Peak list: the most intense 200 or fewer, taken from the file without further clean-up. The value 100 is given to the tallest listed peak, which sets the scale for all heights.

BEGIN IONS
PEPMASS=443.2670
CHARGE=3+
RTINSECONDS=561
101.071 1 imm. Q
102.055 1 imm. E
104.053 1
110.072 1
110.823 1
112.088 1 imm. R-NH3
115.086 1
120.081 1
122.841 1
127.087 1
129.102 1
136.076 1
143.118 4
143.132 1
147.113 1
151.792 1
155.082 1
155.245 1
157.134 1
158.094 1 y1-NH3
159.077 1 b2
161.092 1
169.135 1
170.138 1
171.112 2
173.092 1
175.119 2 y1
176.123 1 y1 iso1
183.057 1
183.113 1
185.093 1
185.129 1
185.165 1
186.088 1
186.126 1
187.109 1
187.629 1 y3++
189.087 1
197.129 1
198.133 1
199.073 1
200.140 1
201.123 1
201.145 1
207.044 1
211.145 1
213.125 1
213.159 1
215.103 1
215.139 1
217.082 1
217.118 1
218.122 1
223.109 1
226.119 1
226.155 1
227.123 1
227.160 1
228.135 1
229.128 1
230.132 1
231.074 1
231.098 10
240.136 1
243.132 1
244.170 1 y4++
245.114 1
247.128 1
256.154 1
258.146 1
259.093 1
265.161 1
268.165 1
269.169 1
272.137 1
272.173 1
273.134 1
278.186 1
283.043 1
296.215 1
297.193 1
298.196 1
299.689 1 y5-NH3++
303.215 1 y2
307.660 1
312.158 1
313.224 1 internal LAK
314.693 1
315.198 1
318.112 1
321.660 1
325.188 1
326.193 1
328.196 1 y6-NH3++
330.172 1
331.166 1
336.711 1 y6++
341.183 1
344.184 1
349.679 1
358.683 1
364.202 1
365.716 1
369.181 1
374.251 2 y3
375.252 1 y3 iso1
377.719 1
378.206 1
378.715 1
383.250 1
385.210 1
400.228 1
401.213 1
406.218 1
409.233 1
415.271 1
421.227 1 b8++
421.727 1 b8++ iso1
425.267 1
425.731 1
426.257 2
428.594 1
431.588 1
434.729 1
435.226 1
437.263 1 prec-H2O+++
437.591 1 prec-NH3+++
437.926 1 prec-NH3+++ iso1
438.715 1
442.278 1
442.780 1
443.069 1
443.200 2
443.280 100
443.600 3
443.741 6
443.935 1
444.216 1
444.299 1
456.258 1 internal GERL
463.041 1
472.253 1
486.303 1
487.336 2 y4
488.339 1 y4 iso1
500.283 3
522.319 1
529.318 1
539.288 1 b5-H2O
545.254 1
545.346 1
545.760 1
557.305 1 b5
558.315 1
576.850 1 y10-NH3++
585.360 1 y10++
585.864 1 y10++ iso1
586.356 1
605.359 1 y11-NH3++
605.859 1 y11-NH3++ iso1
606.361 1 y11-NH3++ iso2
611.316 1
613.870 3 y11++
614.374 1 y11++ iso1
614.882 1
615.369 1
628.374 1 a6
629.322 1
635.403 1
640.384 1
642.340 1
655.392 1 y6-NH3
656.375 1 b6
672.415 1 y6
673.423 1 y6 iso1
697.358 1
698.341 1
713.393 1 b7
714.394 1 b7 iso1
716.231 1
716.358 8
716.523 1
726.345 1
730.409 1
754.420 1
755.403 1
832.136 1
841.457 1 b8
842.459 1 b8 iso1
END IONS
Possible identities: {"TGERLVGQLAKR": "99%"}
Mass error: +4.5 ppm | Intensity explained: 12% | Residues the ladder does not order: E3-L5

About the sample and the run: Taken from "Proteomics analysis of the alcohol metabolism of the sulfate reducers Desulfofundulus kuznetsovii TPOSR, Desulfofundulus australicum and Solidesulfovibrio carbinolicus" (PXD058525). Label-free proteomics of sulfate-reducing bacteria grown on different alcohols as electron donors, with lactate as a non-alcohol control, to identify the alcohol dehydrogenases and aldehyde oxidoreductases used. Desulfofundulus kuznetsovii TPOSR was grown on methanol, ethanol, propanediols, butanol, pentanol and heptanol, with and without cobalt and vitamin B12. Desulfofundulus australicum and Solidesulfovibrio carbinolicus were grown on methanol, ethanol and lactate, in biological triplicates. The sample: organism: Desulfofundulus kuznetsovii; strain: TPOSR; material: cells; genotype: wild type; treatment: electron donor: butanol; dose: 5 mM; medium: sulfate basal medium with cobalt and vitamin B12; time: mid-exponential phase; setting: 55 °C. The digestion used trypsin. The mass spectrometer used was Orbitrap Exploris 480, with HCD as the fragmentation method.